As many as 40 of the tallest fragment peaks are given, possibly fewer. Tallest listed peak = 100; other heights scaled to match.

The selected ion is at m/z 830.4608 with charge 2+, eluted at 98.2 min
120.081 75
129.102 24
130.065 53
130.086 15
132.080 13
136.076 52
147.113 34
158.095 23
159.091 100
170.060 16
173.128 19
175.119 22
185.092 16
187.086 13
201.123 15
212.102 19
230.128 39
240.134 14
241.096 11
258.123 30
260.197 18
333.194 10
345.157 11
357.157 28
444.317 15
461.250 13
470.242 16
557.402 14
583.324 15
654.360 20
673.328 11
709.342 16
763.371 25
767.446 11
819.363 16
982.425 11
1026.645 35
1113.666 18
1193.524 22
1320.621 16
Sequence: WASTTSPMQILAIIK, confident
Share of listed intensity explained: 46%
Cleavages seen: 8 of 14
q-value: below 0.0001
Neutral mass: 1658.907 Da
Fragment matches: [(159.091, "immonium W"), (230.128, "a2"), (1026.645, "y9"), (147.113, "y1"), (258.123, "b2"), (357.157, "int. PMQ"), (129.102, "y1-H2O"), (654.360, "int. PMQILA"), (1113.666, "y10"), (260.197, "y2"), (470.242, "int. PMQI"), (444.317, "y4"), (583.324, "int. PMQIL"), (130.086, "y1-NH3"), (557.402, "y5"), (345.157, "b3")]

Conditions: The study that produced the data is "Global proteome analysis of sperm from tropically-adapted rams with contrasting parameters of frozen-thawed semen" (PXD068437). Sample species: Ovis aries. Label-free shotgun proteomics of sperm from tropically adapted hair rams classified as high or low semen freezability based on the loss of post-thaw motility. Each ram contributed two pooled sperm samples, from odd- and even-numbered collection days, each run in technical duplicate. The aim was to find proteins linked to sperm cryotolerance. Recorded for this sample: strain: hair sheep. Digestion protease: trypsin. Instrument | Q Exactive Plus.